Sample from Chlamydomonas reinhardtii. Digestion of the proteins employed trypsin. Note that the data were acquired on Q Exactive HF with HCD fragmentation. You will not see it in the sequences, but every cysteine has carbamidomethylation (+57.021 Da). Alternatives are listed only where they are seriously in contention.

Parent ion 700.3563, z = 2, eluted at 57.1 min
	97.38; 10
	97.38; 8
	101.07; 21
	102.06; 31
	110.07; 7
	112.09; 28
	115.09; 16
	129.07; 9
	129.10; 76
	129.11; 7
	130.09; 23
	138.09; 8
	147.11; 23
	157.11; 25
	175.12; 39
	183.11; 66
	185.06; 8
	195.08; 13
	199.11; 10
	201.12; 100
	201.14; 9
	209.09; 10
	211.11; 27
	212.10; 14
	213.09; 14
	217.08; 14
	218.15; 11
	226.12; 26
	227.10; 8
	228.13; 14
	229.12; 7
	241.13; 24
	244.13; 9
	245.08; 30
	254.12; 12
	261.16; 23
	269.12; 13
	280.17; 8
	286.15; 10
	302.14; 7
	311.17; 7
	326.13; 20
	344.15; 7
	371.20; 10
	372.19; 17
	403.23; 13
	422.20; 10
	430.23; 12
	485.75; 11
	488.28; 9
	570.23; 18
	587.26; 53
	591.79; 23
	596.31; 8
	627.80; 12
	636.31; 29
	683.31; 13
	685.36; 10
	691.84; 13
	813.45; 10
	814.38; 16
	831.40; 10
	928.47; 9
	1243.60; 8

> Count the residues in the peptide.
A total of 11 residues.

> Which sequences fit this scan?
1. REWDINRPDAK (prob. 99%)

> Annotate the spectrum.
E immonium	102.06
R-17 immonium	112.09
y1-18	129.10
a1	129.11
y1-17	130.09
y1	147.11
y2-17	201.12
y2	218.15
b2-17	269.12
b2	286.15
y4	430.23
b7^2	485.75
b4-17	570.23
b4	587.26
b9^2	591.79
b5-17	683.31
precursor-17^2	691.84
y7	813.45
b6	814.38
y8	928.47
y10	1243.60

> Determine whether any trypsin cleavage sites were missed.
1, located after R1.

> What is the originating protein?
Flagellar protofilament ribbon protein (RIB43a, Q9M6B0), residues 98 to 108; the same sequence is also encoded elsewhere (other genes: 1).

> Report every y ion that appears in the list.
y1, y2, y4, y7, y8 and y10.